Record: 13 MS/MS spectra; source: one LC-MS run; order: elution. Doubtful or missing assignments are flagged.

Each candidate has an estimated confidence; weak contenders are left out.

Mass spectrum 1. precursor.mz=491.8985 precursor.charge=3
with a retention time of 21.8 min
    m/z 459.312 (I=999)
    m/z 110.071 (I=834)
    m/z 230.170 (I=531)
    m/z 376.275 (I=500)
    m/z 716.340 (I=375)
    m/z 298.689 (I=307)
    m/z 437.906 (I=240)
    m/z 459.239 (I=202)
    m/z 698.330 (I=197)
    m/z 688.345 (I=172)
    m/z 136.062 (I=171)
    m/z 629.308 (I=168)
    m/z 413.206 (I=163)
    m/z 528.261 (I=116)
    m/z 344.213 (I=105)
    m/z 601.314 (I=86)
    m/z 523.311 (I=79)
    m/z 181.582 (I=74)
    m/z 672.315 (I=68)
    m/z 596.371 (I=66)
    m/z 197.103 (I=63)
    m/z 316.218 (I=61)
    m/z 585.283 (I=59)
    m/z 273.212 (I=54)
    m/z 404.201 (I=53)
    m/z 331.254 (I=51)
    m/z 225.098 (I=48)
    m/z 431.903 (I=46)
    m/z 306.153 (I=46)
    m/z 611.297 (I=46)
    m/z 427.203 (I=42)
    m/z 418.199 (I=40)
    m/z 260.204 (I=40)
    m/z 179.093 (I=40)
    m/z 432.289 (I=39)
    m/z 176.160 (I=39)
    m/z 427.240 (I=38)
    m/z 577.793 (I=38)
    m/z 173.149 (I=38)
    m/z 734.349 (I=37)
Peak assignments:
376.275  y1 +K(+229.16)
523.311  y2 +M(+15.99)
344.213  b1 +(+229.16)-N
459.239  b2 +D
459.312  y2-CH4SO
596.371  y3-CH4SO
528.261  b3-H3PO4
629.308  b4-H3PO4
716.340  b5-H3PO4
427.203  b6-H3PO4 2+
316.218  a1
110.071  immonium H
230.170  intact tag
Peptide: (+229.16)-NDS(+79.97)TSHM(+15.99)K(+229.16)
P(correct): 0.75
Lower-ranked matches: (+229.16)-NDST(+79.97)SHM(+15.99)K(+229.16), 0.15; (+229.16)-NDSTS(+79.97)HM(+15.99)K(+229.16), 0.10
From protein: Ubiquitin carboxyl-terminal hydrolase 1, putative (PF3D7_0104300, Q8I296)

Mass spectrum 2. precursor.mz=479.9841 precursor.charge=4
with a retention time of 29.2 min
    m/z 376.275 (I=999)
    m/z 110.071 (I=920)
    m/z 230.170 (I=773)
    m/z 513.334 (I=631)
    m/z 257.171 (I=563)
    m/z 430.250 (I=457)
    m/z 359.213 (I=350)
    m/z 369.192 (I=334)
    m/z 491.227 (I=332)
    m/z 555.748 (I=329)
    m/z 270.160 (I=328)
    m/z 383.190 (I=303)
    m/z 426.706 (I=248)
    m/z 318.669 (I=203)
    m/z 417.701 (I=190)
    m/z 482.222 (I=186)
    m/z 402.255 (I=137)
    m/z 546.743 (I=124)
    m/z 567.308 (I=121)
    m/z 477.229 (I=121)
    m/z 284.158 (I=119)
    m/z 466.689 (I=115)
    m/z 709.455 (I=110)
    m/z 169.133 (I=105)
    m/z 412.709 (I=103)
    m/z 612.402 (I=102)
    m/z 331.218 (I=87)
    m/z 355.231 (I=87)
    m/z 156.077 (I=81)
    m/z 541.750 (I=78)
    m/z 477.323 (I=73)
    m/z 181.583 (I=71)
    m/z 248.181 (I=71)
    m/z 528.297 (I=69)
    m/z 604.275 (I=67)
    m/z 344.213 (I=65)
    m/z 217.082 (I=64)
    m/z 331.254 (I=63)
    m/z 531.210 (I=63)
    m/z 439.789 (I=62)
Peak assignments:
376.275  y1 +K(+229.16)
513.334  y2 +H
257.171  y2 2+
612.402  y3 +V
709.455  y4 +P
355.231  y4 2+
359.213  b1 +(+229.16)-E
430.250  b2 +A
567.308  b3 +H
284.158  b3 2+
318.669  b4-H3PO4 2+
383.190  b5-H3PO4 2+
426.706  b6-H3PO4 2+
466.689  b6-H2O 2+
491.227  b7-H3PO4 2+
531.210  b7-H2O 2+
555.748  b8-H3PO4 2+
604.275  b9-H3PO4 2+
331.218  a1
402.255  a2
217.082  internal-ES
110.071  immonium H
230.170  intact tag
Peptide: (+229.16)-EAHS(+79.97)ESEEPVHK(+229.16)
P(correct): 0.95

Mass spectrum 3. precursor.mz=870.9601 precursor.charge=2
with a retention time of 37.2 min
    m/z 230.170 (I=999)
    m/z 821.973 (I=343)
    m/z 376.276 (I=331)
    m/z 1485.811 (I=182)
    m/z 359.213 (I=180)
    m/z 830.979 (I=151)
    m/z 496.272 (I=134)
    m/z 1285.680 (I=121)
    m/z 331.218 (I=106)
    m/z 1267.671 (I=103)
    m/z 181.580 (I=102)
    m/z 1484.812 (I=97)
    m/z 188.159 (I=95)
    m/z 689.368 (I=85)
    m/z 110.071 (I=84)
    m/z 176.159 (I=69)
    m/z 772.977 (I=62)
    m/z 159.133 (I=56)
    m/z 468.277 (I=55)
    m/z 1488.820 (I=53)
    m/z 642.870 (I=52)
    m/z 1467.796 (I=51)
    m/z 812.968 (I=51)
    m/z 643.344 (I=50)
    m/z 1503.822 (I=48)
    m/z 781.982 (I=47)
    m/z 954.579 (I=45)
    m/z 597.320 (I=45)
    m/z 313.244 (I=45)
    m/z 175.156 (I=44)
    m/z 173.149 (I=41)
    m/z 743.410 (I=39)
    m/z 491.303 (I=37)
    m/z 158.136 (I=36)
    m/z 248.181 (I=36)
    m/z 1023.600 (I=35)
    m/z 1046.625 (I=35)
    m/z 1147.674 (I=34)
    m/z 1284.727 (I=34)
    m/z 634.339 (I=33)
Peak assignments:
376.276  y1 +K(+229.16)
491.303  y2 +D
359.213  b1 +(+229.16)-E
496.272  b2 +H
597.320  b3 +T
954.579  b4 +K(+229.16)
689.368  y4-H3PO4
1046.625  y5-H3PO4
1147.674  y6-H3PO4
1284.727  y7-H3PO4
642.870  y7-H3PO4 2+
1023.600  b5-H3PO4
1267.671  b7-H3PO4
634.339  b7-H3PO4 2+
331.218  a1
468.277  a2
821.973  precursor-H3PO4 2+
110.071  immonium H
230.170  intact tag
Peptide: (+229.16)-EHTK(+229.16)S(+79.97)EDK(+229.16)
P(correct): 0.99
From protein: Ubiquitin-like domain-containing protein (PF3D7_0819600, Q8IB31)

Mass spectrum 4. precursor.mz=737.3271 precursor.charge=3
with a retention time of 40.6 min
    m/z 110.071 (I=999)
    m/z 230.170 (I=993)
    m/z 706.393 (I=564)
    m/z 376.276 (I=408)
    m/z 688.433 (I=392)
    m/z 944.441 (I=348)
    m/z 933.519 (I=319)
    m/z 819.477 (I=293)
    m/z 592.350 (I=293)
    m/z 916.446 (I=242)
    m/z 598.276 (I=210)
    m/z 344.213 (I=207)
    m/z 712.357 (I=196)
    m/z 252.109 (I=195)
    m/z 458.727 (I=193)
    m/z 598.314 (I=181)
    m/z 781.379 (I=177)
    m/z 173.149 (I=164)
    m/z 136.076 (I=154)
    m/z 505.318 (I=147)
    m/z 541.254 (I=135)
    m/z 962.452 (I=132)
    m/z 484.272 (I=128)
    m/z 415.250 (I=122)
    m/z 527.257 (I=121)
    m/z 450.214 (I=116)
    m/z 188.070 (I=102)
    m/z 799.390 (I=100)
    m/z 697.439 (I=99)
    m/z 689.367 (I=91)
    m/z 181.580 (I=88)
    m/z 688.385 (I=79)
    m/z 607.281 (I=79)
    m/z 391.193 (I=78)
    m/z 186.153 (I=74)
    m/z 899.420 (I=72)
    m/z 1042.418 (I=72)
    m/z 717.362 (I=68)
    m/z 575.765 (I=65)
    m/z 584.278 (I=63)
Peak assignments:
376.276  y1 +K(+229.16)
505.318  y2 +E
592.350  y3 +S
706.393  y4 +N
819.477  y5 +I
933.519  y6 +N
344.213  b1 +(+229.16)-N
415.250  b2 +A
688.385  y4-H2O
689.367  y4-NH3
484.272  b3-H3PO4
598.314  b4-H3PO4
712.357  b5-H3PO4
799.390  b6-H3PO4
1042.418  b7-H3PO4
252.109  internal-HN
110.071  immonium H
136.076  immonium Y
230.170  intact tag
Peptide: (+229.16)-NAS(+79.97)NNSY(+79.97)HNINSEK(+229.16)
P(correct): 0.85
Lower-ranked matches: (+229.16)-NAS(+79.97)NNS(+79.97)YHNINSEK(+229.16), 0.10
From protein: TOG domain-containing protein (PF3D7_1322200, A0A5K1K9E8)

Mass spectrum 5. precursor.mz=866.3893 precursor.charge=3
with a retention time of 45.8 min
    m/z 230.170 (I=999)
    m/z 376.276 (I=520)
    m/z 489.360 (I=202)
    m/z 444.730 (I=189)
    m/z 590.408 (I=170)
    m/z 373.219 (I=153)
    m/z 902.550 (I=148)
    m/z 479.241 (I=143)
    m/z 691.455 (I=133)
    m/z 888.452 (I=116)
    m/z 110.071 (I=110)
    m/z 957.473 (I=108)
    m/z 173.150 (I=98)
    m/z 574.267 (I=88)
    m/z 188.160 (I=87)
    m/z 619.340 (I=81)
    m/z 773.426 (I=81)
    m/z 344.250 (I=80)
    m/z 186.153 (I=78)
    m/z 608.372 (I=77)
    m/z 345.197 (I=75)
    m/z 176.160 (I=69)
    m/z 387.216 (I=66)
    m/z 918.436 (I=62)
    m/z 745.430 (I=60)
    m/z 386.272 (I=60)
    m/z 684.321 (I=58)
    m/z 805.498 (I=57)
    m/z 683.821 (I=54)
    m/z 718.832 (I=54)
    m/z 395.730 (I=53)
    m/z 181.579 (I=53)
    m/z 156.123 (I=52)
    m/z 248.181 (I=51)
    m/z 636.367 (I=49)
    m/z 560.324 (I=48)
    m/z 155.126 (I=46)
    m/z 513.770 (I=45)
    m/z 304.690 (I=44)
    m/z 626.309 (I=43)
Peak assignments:
376.276  y1 +K(+229.16)
489.360  y2 +L
590.408  y3 +T
691.455  y4 +T
805.498  y5 +N
902.550  y6 +P
386.272  b1 +(+229.16)-R
636.367  b3 +SY
773.426  b4 +H
387.216  b4 2+
888.452  b5 +D
444.730  b5 2+
619.340  b3-NH3
957.473  b6-H3PO4
479.241  b6-H3PO4 2+
608.372  a3
745.430  a4
110.071  immonium H
230.170  intact tag
Peptide: (+229.16)-RSYHDS(+79.97)PM(+15.99)NDS(+79.97)PNTTLK(+229.16)
P(correct): 0.99
From protein: DNA helicase, putative (PF3D7_1357500, Q8IDD0)

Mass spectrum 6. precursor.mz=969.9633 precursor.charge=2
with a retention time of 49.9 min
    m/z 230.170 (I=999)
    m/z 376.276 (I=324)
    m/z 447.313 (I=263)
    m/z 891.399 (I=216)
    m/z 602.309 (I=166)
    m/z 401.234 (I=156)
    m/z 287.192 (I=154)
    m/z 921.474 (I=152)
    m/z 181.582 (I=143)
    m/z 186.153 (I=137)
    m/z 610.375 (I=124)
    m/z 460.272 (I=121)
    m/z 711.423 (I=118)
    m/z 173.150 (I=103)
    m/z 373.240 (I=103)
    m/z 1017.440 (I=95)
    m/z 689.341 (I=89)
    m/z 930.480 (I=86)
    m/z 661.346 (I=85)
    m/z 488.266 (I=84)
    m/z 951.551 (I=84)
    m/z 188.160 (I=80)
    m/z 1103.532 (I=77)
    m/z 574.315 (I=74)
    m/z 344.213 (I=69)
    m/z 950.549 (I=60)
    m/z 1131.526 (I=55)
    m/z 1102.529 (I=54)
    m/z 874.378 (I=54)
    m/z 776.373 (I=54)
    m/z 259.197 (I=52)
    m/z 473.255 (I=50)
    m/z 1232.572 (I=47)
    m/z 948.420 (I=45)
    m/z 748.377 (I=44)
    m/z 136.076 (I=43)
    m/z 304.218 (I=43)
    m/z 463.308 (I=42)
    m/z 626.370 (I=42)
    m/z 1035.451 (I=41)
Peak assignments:
376.276  y1 +K(+229.16)
447.313  y2 +A
610.375  y3 +Y
711.423  y4 +T
287.192  b1 +(+229.16)-G
401.234  b2 +N
488.266  b3 +S
602.309  b4 +N
689.341  b5 +S
776.373  b6 +S
891.399  b7 +D
948.420  b8 +G
950.549  y7-H3PO4
1232.572  y9-H2O
874.378  b7-NH3
1017.440  b9-H3PO4
259.197  a1
373.240  a2
460.272  a3
574.315  a4
661.346  a5
748.377  a6
136.076  immonium Y
230.170  intact tag
Peptide: (+229.16)-GNSNSSDGS(+79.97)ITYAK(+229.16)
P(correct): 0.85
Lower-ranked matches: (+229.16)-GNSNSSDGSIT(+79.97)YAK(+229.16), 0.15
From protein: AP2 domain transcription factor, putative (PF3D7_1107800, Q8IIS4)

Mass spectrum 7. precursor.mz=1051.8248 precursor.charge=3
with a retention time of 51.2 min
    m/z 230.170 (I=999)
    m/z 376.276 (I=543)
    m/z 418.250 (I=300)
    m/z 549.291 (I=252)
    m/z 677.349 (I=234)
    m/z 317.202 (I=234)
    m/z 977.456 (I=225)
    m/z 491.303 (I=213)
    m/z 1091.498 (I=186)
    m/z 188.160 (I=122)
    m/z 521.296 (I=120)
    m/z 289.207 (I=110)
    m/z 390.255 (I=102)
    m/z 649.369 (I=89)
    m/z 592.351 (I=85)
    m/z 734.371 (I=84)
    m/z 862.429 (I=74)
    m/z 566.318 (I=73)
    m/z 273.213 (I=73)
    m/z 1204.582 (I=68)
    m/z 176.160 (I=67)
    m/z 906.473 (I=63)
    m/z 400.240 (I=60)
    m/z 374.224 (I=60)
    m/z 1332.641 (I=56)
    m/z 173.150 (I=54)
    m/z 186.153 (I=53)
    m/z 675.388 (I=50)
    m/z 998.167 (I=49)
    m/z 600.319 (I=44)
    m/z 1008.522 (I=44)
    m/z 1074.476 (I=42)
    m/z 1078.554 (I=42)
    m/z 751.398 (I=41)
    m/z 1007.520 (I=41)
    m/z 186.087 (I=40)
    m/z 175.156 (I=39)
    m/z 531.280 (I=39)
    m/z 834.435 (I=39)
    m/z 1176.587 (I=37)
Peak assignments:
376.276  y1 +K(+229.16)
491.303  y2 +D
592.351  y3 +T
317.202  b1 +(+229.16)-S
418.250  b2 +T
549.291  b3 +M
677.349  b4 +Q
734.371  b5 +G
862.429  b6 +Q
977.456  b7 +D
1091.498  b8 +N
1204.582  b9 +I
1332.641  b10 +Q
675.388  y4-CH4SO
400.240  b2-H2O
531.280  b3-H2O
1074.476  b8-NH3
289.207  a1
390.255  a2
521.296  a3
834.435  a6
1176.587  a9
186.087  internal-QG
230.170  intact tag
Peptide: (+229.16)-STMQGQDNIQINSERATGS(+79.97)SM(+15.99)TDK(+229.16)
P(correct): 0.30
Lower-ranked matches: (+229.16)-STMQGQDNIQINSERATGSS(+79.97)M(+15.99)TDK(+229.16), 0.25; (+229.16)-STMQGQDNIQINS(+79.97)ERATGSSM(+15.99)TDK(+229.16), 0.20; (+229.16)-STMQGQDNIQINSERAT(+79.97)GSSM(+15.99)TDK(+229.16), 0.20
From protein: Major facilitator superfamily-related transporter, putative (PF3D7_0914700, Q8I305)

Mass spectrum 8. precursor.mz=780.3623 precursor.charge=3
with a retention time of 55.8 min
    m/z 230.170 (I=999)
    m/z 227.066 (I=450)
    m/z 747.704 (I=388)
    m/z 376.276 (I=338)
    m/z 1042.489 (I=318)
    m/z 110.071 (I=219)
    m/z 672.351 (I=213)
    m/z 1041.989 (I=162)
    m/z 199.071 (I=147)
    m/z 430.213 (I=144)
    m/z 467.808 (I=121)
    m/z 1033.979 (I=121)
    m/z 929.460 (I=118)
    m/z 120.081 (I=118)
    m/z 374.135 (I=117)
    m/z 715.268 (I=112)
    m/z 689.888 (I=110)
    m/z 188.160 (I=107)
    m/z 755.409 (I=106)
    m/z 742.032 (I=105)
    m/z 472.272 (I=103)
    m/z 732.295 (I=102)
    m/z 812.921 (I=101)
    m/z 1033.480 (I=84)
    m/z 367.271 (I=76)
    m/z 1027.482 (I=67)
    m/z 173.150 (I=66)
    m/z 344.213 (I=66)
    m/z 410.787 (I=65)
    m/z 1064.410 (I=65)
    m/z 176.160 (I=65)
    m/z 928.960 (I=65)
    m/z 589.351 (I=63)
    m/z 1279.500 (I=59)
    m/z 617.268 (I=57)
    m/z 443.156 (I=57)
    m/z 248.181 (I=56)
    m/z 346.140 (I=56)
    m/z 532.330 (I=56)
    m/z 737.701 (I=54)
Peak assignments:
376.276  y1 +K(+229.16)
367.271  y2 2+ +K(+229.16)
410.787  y3 2+ +S
467.808  y4 2+ +N
532.330  y5 2+ +E
589.351  y6 2+ +N
689.888  y8 2+ +SN
755.409  y9 2+ +M
812.921  y10 2+ +D
672.351  y13 3+ +FSR
227.066  b2-H3PO4
374.135  b3-H3PO4
617.268  b5-H3PO4
732.295  b6-H3PO4
1064.410  b9-H3PO4
747.704  precursor-H3PO4 3+
120.081  immonium F
230.170  intact tag
Peptide: (+42.01)-S(+79.97)DFSRDMSNNENSK(+229.16)K(+229.16)
P(correct): 0.85
Lower-ranked matches: (+42.01)-SDFS(+79.97)RDMSNNENSK(+229.16)K(+229.16), 0.10
From protein: SNARE protein, putative (PF3D7_1324700, C0H5D3)

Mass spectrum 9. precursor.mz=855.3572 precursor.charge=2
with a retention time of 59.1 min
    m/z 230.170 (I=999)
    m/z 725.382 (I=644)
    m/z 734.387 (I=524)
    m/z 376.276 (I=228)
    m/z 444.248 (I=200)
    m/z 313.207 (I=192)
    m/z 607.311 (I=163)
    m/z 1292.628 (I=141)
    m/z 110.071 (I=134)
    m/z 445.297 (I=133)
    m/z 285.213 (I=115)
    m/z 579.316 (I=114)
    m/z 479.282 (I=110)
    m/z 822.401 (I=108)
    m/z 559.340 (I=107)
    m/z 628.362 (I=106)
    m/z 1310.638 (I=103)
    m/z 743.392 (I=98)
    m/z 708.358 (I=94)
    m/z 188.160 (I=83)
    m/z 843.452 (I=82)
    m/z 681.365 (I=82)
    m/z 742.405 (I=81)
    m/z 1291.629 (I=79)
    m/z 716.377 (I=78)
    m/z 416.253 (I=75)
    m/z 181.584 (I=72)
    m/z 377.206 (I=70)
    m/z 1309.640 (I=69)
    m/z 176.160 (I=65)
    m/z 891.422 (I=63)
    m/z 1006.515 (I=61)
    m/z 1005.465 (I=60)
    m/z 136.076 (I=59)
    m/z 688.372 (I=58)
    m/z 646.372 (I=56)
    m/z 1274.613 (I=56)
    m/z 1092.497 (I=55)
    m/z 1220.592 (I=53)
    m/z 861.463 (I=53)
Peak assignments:
376.276  y1 +K(+229.16)
377.206  b1 +(+229.16)-M(+15.99)
445.297  y2-H3PO4
559.340  y3-H3PO4
646.372  y4-H3PO4
861.463  y6-H3PO4
444.248  b2-CH4SO
136.076  immonium Y
230.170  intact tag
Peptide: (+229.16)-M(+15.99)MY(+79.97)TNSNS(+79.97)K(+229.16)
P(correct): 0.85
Lower-ranked matches: something unlisted, 0.15
From protein: Uncharacterized protein (PF3D7_1308000, C0H5A5)

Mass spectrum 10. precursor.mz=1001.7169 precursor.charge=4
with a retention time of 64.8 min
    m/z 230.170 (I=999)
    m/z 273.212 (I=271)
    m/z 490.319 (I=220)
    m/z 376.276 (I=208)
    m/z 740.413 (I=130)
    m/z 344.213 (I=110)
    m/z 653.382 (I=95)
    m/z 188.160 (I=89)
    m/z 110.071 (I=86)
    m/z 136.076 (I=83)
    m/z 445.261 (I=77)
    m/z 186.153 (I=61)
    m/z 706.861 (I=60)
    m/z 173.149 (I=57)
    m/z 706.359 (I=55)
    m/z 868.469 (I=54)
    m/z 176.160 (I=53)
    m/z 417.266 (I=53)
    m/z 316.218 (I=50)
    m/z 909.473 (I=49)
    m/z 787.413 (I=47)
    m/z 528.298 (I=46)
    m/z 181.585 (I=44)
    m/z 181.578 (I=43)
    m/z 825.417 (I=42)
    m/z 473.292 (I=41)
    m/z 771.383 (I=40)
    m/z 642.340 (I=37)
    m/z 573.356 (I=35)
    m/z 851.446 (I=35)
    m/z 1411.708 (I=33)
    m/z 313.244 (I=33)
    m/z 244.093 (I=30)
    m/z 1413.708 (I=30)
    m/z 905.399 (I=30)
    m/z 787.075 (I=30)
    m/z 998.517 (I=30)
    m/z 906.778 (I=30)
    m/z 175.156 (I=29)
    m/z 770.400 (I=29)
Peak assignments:
376.276  y1 +K(+229.16)
490.319  y2 +N
653.382  y3 +Y
740.413  y4 +S
868.469  y5 +Q
344.213  b1 +(+229.16)-N
445.261  b2 +T
473.292  y2-NH3
851.446  y5-NH3
528.298  b3-CH4SO
642.340  b4-CH4SO
770.400  b5-CH4SO
1411.708  b10-CH4SO
316.218  a1
417.266  a2
136.076  immonium Y
230.170  intact tag
Peptide: (+229.16)-NTM(+15.99)NQRLEQDELK(+229.16)YS(+79.97)DDENEEQSYNK(+229.16)
P(correct): 0.75
Lower-ranked matches: (+229.16)-NTM(+15.99)NQRLEQDELK(+229.16)Y(+79.97)SDDENEEQSYNK(+229.16), 0.15
From protein: U4/U6.U5 tri-snRNP-associated protein 1, putative (PF3D7_0323700, O97303)

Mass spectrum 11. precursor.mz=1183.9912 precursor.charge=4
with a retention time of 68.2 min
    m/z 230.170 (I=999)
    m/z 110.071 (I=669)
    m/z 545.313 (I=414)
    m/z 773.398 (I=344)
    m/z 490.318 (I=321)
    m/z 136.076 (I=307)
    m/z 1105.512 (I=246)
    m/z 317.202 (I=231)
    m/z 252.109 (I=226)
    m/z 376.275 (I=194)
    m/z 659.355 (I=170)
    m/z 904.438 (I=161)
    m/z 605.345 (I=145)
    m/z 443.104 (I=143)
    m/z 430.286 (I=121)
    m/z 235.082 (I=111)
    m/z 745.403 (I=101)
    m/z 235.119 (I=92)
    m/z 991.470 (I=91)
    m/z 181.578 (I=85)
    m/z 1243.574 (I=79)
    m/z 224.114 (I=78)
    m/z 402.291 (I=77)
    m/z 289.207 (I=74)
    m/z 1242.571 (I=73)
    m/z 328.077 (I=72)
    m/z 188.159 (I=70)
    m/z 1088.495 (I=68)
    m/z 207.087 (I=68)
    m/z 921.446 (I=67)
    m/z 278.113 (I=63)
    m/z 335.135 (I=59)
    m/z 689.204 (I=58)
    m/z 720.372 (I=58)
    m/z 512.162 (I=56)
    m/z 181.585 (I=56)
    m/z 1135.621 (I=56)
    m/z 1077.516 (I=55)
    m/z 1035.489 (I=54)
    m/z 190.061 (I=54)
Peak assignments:
376.275  y1 +K(+229.16)
490.318  y2 +N
605.345  y3 +D
720.372  y4 +D
921.446  y6 +SN
1035.489  y7 +N
317.202  b1 +(+229.16)-S
430.286  b2 +I
545.313  b3 +D
659.355  b4 +N
773.398  b5 +N
904.438  b6 +M
991.470  b7 +S
1105.512  b8 +N
1242.571  b9 +H
1088.495  b8-NH3
289.207  a1
402.291  a2
745.403  a5
1077.516  a8
224.114  internal-NH-CO
235.119  internal-HP
252.109  internal-NH
278.113  internal-YN
335.135  internal-NYG
110.071  immonium H
136.076  immonium Y
230.170  intact tag
1243.574  b9 M+1
Peptide: (+229.16)-SIDNNMSNHPS(+79.97)DDDYTYNYGNINHNENSYNSNDDNK(+229.16)
P(correct): 0.30
Lower-ranked matches: (+229.16)-SIDNNMSNHPSDDDYTYNYGNINHNENS(+79.97)YNSNDDNK(+229.16), 0.20; (+229.16)-SIDNNMSNHPSDDDYT(+79.97)YNYGNINHNENSYNSNDDNK(+229.16), 0.15; (+229.16)-SIDNNMSNHPSDDDY(+79.97)TYNYGNINHNENSYNSNDDNK(+229.16), 0.05; something unlisted, 0.30

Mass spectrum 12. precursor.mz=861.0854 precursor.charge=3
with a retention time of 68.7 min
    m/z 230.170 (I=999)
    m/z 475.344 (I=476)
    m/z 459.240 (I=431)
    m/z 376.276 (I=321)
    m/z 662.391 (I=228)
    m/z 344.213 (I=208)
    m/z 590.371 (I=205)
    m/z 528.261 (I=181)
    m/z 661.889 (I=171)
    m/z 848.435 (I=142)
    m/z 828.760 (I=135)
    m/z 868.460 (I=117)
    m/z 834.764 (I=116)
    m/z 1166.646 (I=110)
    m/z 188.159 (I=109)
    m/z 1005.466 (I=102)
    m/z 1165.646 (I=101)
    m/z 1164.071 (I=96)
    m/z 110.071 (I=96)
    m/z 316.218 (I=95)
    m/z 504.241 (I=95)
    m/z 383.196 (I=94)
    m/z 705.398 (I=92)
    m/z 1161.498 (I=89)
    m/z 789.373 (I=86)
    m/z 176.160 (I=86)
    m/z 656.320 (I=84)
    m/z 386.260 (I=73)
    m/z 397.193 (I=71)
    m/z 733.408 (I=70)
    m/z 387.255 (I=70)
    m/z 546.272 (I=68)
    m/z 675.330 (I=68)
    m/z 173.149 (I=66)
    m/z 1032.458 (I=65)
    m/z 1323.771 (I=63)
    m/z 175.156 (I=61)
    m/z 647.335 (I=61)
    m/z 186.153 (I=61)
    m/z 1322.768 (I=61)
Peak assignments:
376.276  y1 +K(+229.16)
475.344  y2 +V
590.371  y3 +D
705.398  y4 +D
868.460  y5 +Y
1322.768  y7 +PK(+229.16)
661.889  y7 2+
344.213  b1 +(+229.16)-N
459.240  b2 +D
528.261  b3-H3PO4
675.330  b4-H3PO4
789.373  b5-H3PO4
1032.458  b7-H3PO4
1161.498  b8-H3PO4
316.218  a1
733.408  internal-PK(+229.16)YD
848.435  internal-PK(+229.16)YDD
230.170  intact tag
662.391  y7 2+ M+1
1323.771  y7 M+1
Peptide: (+229.16)-NDS(+79.97)FNENEPK(+229.16)YDDVK(+229.16)
P(correct): 0.99
From protein: Rhoptry protein (PF3D7_1466900, Q8IKG8)

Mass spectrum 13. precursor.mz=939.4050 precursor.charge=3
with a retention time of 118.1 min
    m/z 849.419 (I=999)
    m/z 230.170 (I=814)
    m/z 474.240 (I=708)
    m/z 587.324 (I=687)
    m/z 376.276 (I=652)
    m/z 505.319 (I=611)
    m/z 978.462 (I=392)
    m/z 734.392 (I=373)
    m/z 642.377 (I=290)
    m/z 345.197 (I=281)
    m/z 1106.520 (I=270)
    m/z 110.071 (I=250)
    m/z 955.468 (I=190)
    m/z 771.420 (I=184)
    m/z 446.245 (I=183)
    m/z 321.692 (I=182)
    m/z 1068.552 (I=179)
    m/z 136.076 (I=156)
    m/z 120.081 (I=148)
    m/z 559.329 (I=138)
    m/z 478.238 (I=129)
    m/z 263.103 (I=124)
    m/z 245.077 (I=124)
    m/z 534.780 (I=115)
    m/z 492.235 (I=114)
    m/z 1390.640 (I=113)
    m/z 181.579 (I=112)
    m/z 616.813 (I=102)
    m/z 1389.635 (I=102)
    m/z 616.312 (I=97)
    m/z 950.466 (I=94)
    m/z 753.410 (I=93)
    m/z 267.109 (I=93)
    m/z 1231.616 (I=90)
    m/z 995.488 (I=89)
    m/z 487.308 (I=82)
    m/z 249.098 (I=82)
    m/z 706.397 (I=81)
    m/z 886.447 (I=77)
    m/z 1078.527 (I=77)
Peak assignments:
376.276  y1 +K(+229.16)
505.319  y2 +E
642.377  y3 +H
321.692  y3 2+
771.420  y4 +E
886.447  y5 +D
345.197  b1 +(+229.16)-D
474.240  b2 +E
587.324  b3 +I
734.392  b4 +F
849.419  b5 +D
978.462  b6 +E
1106.520  b7 +Q
487.308  y2-H2O
753.410  y4-H2O
955.468  y6-H3PO4
478.238  y6-H3PO4 2+
1068.552  y7-H3PO4
534.780  y7-H3PO4 2+
1231.616  y8-H3PO4
616.312  y8-H3PO4 2+
1389.635  b10-H3PO4
446.245  a2
559.329  a3
706.397  a4
950.466  a6
1078.527  a7
245.077  internal-DE
249.098  internal-EH-H2O
263.103  internal-FD
267.109  internal-EH
110.071  immonium H
120.081  immonium F
136.076  immonium Y
230.170  intact tag
616.813  y8-H3PO4 2+ M+1
1390.640  b10-H3PO4 M+1
Peptide: (+229.16)-DEIFDEQVS(+79.97)DYLS(+79.97)DEHEK(+229.16)
P(correct): 0.99
From protein: coproporphyrinogen oxidase (PF3D7_1142400, Q8IHU1)

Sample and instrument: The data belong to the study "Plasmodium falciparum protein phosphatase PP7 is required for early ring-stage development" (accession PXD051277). Species of origin: Plasmodium falciparum 3D7. The study examines the role of the calcium-dependent phosphatase PP7 in asexual blood-stage Plasmodium falciparum using a rapamycin-inducible DiCre gene disruption line. Schizonts from vehicle (DMSO) and rapamycin-treated PP7-HA:loxP parasites (five replicates each) were pooled into one TMT10plex set for phosphoproteomics, so each run mixes both conditions. Saponin-lysed schizont pellets, urea lysis, LysC/trypsin digestion, TMT10plex labelling and pooling, SMOAC (TiO2 then Fe-NTA) phosphopeptide enrichment, basic reversed-phase fractionation; Orbitrap Eclipse with HCD MS2 or SPS-MS3 acquisition. Conditions of this sample: strain: 3D7 DiCre PP7-HA:loxP; material: schizonts (saponin-lysed parasite pellet); medium: RPMI 1640 with Albumax II in human erythrocytes; extract: SMOAC phosphopeptide enrichment, basic reversed-phase fractionation; tmt channels: vehicle (DMSO) vs rapamycin-induced PP7 disruption, 5 each; fraction: fraction 4. The proteins underwent trypsin digestion. Run on Orbitrap Eclipse, fragmented with HCD.